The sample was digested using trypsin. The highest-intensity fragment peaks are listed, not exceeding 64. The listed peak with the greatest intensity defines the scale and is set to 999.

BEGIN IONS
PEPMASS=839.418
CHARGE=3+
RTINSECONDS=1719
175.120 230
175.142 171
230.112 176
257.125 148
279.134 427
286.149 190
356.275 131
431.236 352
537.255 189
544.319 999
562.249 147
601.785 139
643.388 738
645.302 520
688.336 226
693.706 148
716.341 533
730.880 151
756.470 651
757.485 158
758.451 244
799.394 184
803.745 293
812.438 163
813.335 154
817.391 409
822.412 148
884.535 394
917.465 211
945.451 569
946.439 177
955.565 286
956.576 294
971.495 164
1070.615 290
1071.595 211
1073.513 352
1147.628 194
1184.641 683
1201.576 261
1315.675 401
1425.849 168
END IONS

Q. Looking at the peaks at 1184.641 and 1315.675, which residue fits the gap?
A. The gap amounts to 131.034; the matching residue is methionine (M) at residue mass 131.040.

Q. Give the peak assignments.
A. 175.120: y1, 431.236: y3, 544.319: y4, 643.388: y5, 756.470: y6, 884.535: y7, 955.565: y8, 1070.615: y9, 1184.641: y10, 1315.675: y11, 286.149: b2, 645.302: b5, 716.341: b6, 817.391: b7, 945.451: b8, 1073.513: b9, 537.255: b9 2+, 1201.576: b10, 230.112: TQ internal, 257.125: QQ internal, 956.576: y8 isotope

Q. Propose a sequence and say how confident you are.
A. EREMVATQQQMNDAQLVLQQR
Assignment confidence: 0.99